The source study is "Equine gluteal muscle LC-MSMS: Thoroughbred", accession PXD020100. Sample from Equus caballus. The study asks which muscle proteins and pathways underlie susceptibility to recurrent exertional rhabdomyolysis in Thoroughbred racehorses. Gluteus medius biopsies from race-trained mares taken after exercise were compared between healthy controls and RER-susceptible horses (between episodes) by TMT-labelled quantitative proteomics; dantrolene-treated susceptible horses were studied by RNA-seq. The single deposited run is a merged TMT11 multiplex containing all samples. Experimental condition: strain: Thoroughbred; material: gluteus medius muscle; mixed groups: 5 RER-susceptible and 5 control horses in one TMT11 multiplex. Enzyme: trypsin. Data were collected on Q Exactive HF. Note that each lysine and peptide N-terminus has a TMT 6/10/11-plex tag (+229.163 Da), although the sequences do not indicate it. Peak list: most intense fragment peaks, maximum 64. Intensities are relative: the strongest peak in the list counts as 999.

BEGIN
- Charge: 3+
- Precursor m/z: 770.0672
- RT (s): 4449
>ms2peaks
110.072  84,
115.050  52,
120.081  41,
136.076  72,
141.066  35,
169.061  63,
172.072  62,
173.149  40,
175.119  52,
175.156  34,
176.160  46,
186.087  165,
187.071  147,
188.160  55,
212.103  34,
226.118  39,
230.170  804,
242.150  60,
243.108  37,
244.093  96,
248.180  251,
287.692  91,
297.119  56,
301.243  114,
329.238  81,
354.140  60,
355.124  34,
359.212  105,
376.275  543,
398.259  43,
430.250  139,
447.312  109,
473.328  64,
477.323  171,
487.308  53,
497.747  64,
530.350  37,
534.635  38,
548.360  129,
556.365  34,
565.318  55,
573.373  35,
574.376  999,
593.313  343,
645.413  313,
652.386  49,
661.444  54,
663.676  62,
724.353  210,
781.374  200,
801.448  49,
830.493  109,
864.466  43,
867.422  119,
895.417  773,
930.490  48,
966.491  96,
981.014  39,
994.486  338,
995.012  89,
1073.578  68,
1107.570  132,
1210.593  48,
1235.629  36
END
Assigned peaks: 376.275: y1 +K, 477.323: y2 +T, 574.376: y3 +P, 287.692: y3 2+, 645.413: y4 +A, 830.493: y6 +GQ, 1073.578: y9 +GGE, 359.212: b1 +E, 430.250: b2 +A, 593.313: b3 +Y, 724.353: b4 +M, 781.374: b5 +G, 895.417: b6 +N, 994.486: b7 +V, 1107.570: b8 +L, 1235.629: b9 +Q, 556.365: y3-H2O, 966.491: y17-H2O 2+, 565.318: a3, 867.422: a6, 115.050: internal GG, 169.061: internal GE-H2O, 172.072: internal GN, 186.087: internal QG, 187.071: internal GE, 242.150: internal LQ, 243.108: internal QGG, 244.093: internal GGE, 136.076: immonium Y, 230.170: cleaved tag
Possible identities:
#1 EAYMGNVLQGGEGQAPTK | 0.99
Mods: only the fixed ones | Chemical formula: C94[13C]8H164N24[15N]2O32S | Explained intensity: 75% | Backbone bonds with an ion: 14 of 17 | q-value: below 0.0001